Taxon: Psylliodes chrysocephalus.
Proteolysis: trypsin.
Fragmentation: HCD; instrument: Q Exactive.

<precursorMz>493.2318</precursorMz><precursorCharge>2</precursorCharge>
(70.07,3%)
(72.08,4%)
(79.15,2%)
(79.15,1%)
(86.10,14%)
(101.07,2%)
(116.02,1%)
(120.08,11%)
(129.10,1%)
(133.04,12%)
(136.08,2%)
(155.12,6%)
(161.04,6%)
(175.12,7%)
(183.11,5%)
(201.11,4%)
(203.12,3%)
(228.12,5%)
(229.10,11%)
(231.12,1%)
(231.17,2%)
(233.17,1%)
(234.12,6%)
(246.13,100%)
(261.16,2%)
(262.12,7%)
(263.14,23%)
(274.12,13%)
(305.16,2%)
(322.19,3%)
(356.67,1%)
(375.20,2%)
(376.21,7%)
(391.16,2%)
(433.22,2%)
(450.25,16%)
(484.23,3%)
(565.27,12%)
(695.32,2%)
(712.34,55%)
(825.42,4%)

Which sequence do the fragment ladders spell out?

The precursor has m/z 493.2318 and charge 2+, which gives a neutral mass of 984.449 Da.

The y series goes from the C-terminus, and its starting value is water plus a proton (19.018):
y1 175.12: +156.10 = R
y2 322.19: +147.07 = F
y3 450.25: +128.06 = Q
y4 565.27: +115.02 = D
y5 712.34: +147.07 = F
y6 825.42: +113.08 = L/I
What is left from the last y ion to MH+: 160.04 = C(+57.02)

The peptide that matches is C(+57.02)IFDQFR, with a calculated mass of 984.449 Da. The ladders do not distinguish L from I.

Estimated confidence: very high
Fragment assignments:
m/z 86.10: Imm-L/I
m/z 101.07: Imm-Q
m/z 120.08: Imm-F
m/z 133.04: a(1)
m/z 175.12: y(1)
m/z 233.17: int. IF-CO
m/z 246.13: a(2)
m/z 261.16: int. IF
m/z 274.12: b(2)
m/z 305.16: y(2)-NH3
m/z 322.19: y(2)
m/z 356.67: y(5)++
m/z 391.16: int. FDQ
m/z 433.22: y(3)-NH3
m/z 450.25: y(3)
m/z 484.23: prec-H2O++
m/z 565.27: y(4)
m/z 695.32: y(5)-NH3
m/z 712.34: y(5)
m/z 825.42: y(6)